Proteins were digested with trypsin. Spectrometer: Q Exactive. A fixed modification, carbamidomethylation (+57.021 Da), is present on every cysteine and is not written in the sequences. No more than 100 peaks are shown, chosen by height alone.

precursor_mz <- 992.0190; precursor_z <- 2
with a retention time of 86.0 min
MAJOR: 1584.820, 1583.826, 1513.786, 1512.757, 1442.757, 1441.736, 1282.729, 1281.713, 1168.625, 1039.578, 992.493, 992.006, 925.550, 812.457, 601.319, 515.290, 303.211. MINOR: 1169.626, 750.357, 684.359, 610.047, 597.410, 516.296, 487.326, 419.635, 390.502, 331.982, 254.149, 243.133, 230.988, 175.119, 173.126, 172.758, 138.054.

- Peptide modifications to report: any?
  None.

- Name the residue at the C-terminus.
  That is lysine (K).

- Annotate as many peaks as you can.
  y2 (303.21); y4 (515.29); y7 (812.46); y8 (925.55); y9 (1039.58); y10 (1168.63); y11 (1281.71); y12 (1441.74); y13 (1512.76); y14 (1583.83); b3-H2O (254.15); prec(2+) (992.01); internal LE (243.13); y4 iso1 (516.30); y10 iso1 (1169.63); y14 iso1 (1584.82)

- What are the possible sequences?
  ASIQAACLENLPSLPDRK (prob. 0.99)

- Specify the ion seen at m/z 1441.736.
  Identity of m/z 1441.736: y12 - the last 12 residues (CLENLPSLPDRK), charge 1+.